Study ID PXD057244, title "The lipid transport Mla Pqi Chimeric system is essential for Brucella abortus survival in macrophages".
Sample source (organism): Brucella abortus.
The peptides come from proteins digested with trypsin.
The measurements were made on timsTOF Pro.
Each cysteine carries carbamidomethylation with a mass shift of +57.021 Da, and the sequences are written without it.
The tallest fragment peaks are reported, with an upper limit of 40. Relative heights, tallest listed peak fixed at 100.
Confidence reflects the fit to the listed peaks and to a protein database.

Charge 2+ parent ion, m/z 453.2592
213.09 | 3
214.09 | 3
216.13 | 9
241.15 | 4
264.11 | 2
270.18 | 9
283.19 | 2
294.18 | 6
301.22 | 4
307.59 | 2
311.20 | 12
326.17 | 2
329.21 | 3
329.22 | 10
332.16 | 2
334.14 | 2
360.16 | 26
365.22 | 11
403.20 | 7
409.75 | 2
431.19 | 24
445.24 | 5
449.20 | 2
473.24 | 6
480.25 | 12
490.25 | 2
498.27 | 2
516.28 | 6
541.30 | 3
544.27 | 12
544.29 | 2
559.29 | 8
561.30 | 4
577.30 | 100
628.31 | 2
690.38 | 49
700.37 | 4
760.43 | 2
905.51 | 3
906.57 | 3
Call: SKIPDFAK - confident
Formula: C42H68N10O12
Precursor error: +2.2 ppm
Intensity explained: 76%
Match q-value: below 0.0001
Measured neutral mass: 904.504 Da
Assigned peaks:
213.09 | 3 = internal-PD
214.09 | 3 = unknown
216.13 | 9 = b2
241.15 | 4 = unknown
264.11 | 2 = unknown
270.18 | 9 = unknown
283.19 | 2 = unknown
294.18 | 6 = unknown
301.22 | 4 = a3
307.59 | 2 = unknown
311.20 | 12 = b3-H2O
326.17 | 2 = internal-IPD
329.21 | 3 = unknown
329.22 | 10 = b3
332.16 | 2 = unknown
334.14 | 2 = unknown
360.16 | 26 = internal-PDF
365.22 | 11 = y3
403.20 | 7 = unknown
409.75 | 2 = y7++
431.19 | 24 = internal-PDFA
445.24 | 5 = unknown
449.20 | 2 = unknown
473.24 | 6 = internal-IPDF
480.25 | 12 = y4
490.25 | 2 = unknown
498.27 | 2 = unknown
516.28 | 6 = unknown
541.30 | 3 = b5
544.27 | 12 = unknown
544.29 | 2 = unknown
559.29 | 8 = y5-H2O
561.30 | 4 = unknown
577.30 | 100 = y5
628.31 | 2 = unknown
690.38 | 49 = y6
700.37 | 4 = unknown
760.43 | 2 = unknown
905.51 | 3 = p
906.57 | 3 = unknown